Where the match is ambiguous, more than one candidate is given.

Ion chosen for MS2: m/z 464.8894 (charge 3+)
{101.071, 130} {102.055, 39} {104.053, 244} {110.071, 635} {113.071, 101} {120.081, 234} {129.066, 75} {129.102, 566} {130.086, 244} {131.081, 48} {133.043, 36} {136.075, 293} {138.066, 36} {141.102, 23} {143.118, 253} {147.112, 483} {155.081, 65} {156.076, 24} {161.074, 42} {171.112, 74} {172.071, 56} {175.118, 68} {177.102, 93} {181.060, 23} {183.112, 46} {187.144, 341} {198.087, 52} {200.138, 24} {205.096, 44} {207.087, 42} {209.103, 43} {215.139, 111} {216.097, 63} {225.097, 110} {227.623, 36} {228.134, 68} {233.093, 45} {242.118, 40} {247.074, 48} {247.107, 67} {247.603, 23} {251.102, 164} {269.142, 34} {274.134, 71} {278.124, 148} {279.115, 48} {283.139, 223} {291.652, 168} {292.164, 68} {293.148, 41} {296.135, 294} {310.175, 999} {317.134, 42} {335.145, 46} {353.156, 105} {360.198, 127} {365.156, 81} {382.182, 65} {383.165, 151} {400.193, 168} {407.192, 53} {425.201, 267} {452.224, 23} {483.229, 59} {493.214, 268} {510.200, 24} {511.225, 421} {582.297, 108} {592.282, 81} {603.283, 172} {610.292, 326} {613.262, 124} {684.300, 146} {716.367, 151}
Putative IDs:
1. SAHSQVVAGMN[+0.9840]YK, 0.99
Mods: deamidation on N11; Chemical formula: C59H93N17O20S; Precursor mass error: -2.9 ppm; Measured neutral mass: 1391.646 Da; Order taken from the database: S1-H3, G9-M10
Marked peaks:
147.112  y1
310.175  y2
425.201  y3
613.262  y5
684.300  y6
296.135  b3
383.165  b4
511.225  b5
610.292  b6
129.102  y1-H2O
130.086  y1-NH3
292.164  y2-H2O
293.148  y2-NH3
407.192  y3-H2O
278.124  b3-H2O
365.156  b4-H2O
493.214  b5-H2O
247.107  b5-H2O²⁺
247.603  b5-NH3²⁺
592.282  b6-H2O
131.081  a2
483.229  a5
582.297  a6
129.066  internal-AG
143.118  internal-VA-CO
171.112  internal-VA
198.087  internal-SQ-H2O
200.138  internal-QV-CO
207.087  internal-HS-H2O
209.103  internal-AH
216.097  internal-SQ
225.097  internal-HS
228.134  internal-QV
247.074  internal-MN[+0.9840]
335.145  internal-HSQ-H2O
353.156  internal-HSQ
452.224  internal-HSQV
101.071  imm(Q)
104.053  imm(M)
110.071  imm(H)
136.075  imm(Y)

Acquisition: The sample was obtained from Rattus norvegicus. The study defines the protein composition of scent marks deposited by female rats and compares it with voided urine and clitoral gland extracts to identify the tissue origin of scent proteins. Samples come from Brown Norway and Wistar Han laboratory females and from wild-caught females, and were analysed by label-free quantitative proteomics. Conditions of this sample: method: nanoLC-MS/MS, data-dependent acquisition, label-free. Protease used: trypsin.